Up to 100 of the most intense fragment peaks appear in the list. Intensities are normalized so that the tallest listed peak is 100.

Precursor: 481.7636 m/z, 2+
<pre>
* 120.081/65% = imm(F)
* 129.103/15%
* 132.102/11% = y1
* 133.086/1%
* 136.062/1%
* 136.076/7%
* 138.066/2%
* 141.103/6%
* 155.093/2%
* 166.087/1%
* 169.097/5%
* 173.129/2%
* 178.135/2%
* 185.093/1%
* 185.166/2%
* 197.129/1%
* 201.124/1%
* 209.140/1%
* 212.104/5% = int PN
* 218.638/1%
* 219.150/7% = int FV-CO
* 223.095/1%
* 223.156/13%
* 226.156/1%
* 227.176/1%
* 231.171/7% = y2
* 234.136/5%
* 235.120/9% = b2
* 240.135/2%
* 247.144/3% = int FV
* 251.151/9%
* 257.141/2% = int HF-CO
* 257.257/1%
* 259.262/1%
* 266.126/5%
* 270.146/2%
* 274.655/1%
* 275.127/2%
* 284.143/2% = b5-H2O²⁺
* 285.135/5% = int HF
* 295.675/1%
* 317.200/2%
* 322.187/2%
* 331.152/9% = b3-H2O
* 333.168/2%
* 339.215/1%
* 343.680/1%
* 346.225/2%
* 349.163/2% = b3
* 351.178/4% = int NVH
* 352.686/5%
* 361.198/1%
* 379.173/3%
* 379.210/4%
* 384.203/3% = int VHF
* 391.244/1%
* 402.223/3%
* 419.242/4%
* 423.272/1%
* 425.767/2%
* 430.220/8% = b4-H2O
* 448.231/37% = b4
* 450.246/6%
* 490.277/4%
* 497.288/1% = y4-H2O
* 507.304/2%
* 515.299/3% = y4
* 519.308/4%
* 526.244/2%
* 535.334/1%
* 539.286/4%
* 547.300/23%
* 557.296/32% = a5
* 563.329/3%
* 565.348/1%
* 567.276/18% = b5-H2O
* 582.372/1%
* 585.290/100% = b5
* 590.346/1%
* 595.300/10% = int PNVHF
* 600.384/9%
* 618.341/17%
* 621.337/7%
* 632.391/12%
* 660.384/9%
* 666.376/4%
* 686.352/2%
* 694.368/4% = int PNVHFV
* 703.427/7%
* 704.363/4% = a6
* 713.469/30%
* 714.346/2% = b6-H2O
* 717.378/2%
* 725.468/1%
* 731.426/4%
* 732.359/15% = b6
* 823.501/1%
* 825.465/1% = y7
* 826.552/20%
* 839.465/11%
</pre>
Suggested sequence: HPNVHFVL (prob. 99%)
Chemical formula: C46H67N13O10
Theoretical neutral mass: 961.5134 Da
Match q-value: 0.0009
Source protein: E3 ubiquitin-protein ligase DTX3L (DTX3L, Q8TDB6)
Position in protein: 478-485
Taxon: Homo sapiens
Neutral mass: 961.513 Da
Order taken from the database: none

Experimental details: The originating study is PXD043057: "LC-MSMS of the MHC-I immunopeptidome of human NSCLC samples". Species: Homo sapiens. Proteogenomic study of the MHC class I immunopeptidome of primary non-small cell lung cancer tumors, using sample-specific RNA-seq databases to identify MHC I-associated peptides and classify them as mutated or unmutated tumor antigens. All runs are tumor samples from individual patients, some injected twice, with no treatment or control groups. Sample details: material: lung tumor tissue; clinical group: non-small cell lung carcinoma; extract: MHC class I immunoprecipitation (W6/32), eluted peptides. The peptides went into the measurement without being digested by a protease. Recorded on orbitrap.